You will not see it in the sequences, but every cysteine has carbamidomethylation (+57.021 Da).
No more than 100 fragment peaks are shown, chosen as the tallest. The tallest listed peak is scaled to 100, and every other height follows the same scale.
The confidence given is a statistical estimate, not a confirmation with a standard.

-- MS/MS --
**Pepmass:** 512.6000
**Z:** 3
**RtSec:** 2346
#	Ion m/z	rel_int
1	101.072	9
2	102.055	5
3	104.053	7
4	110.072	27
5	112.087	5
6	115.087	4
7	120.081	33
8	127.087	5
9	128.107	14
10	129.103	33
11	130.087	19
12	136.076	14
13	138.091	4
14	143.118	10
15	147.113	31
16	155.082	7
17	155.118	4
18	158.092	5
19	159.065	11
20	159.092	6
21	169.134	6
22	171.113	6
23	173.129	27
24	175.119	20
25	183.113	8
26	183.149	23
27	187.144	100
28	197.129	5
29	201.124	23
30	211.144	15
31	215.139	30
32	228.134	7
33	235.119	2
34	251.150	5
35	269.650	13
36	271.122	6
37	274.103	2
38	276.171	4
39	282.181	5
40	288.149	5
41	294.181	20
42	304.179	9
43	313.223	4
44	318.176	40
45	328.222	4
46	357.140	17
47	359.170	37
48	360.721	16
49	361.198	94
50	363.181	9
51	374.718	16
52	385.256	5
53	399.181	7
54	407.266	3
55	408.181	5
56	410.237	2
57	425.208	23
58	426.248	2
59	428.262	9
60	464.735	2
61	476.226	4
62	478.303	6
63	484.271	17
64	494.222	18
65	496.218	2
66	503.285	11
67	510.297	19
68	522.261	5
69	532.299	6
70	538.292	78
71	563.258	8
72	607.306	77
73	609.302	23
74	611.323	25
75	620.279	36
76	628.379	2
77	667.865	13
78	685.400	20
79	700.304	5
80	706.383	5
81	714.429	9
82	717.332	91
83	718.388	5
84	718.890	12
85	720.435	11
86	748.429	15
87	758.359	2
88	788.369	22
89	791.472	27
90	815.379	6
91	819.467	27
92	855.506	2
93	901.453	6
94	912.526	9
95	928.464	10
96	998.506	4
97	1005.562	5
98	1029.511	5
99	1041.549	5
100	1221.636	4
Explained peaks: y2 361.198, y6 717.332, b4 538.292, b5²⁺ 318.176, y6²⁺ 359.170, y5 620.279, b7 819.467, a7 791.472, imm(H) 110.072, b3 425.208, y7 788.369, y1 175.119, a4 510.297, internal PGSD 357.140, b6²⁺ 374.718, b6 748.429, b4²⁺ 269.650, a6 720.435, y4 563.258, imm(M) 104.053, imm(W) 159.092, b2-NH3 271.122, y8 901.453, y6-NH3 700.304, imm(R-NH3) 112.087, b3-NH3 408.181, b2 288.149, y1-NH3 158.092, internal PLA 282.181, y3 476.226, y9 998.506, b7²⁺ 410.237
ID: MRHIPLAPGSDWR
Conf.: 0.99
Not ruled out: n/a
Calculated mass: 1534.7827 Da; Precursor mass error: -2.9 ppm; Backbone bonds with an ion: 11 of 12; Source protein: DNA (cytosine-5)-methyltransferase 1 (DNMT1, P26358); Protein positions: 1425-1437; Protein's organism: Homo sapiens; Observed mass: 1534.778 Da; Order not shown by the fragments: M1-R2

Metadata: The sample derives from Homo sapiens. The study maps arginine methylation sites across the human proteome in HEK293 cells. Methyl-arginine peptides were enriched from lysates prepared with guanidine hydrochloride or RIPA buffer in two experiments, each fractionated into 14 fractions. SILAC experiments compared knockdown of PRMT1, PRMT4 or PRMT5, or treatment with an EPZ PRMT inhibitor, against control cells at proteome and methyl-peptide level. Protease: trypsin. Fragmented using HCD.